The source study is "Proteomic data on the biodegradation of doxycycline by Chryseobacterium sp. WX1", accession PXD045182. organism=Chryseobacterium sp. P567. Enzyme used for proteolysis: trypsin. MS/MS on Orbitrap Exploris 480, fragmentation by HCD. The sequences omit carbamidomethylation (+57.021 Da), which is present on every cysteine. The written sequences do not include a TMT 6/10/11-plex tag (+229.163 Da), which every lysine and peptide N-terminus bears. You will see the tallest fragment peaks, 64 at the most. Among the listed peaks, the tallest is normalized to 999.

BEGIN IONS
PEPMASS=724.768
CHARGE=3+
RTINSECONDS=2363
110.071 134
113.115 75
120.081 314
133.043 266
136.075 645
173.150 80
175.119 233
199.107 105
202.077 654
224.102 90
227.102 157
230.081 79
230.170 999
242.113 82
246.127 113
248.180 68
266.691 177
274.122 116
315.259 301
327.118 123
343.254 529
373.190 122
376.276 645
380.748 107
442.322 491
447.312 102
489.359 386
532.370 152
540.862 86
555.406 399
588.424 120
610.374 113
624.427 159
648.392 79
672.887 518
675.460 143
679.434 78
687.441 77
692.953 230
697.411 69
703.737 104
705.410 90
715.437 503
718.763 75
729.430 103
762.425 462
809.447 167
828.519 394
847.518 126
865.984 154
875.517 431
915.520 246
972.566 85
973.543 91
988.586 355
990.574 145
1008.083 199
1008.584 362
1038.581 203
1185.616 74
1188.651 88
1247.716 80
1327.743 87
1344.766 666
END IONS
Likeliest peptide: IVICIPSGITEVEKR (prob. 99%)
Modifications: only the fixed ones
Calculated mass: 2171.2754 Da
Share of listed intensity explained: 49%
Cleavages seen: 10 of 14
Measured neutral mass: 2171.282 Da
Order not fixed by the main ion series: S7-I9, T10-E11, V12-E13
Fragment matches: 230.17 = cleaved tag | 1344.77 = y10 | 343.25 = b1 | 672.89 = y10(2+) | 715.44 = b4 | 442.32 = b2 | 555.41 = b3 | 828.52 = b5 | 315.26 = a1 | 133.04 = immonium C(cam) | 915.52 = y14(2+) | 175.12 = y1 | 266.69 = y2(2+) | 809.45 = y12(2+) | 865.98 = y13(2+) | 990.57 = y6 | 373.19 = int(VIC) | 380.75 = y4(2+) | 729.43 = y11(2+) | 973.54 = y6-17 | 224.10 = int(PSG-18) | 1327.74 = y10-17 | 972.57 = y6-18 | 242.11 = int(PSG) | 1247.72 = y9 | 687.44 = a4 | 718.76 = precursor-18(3+)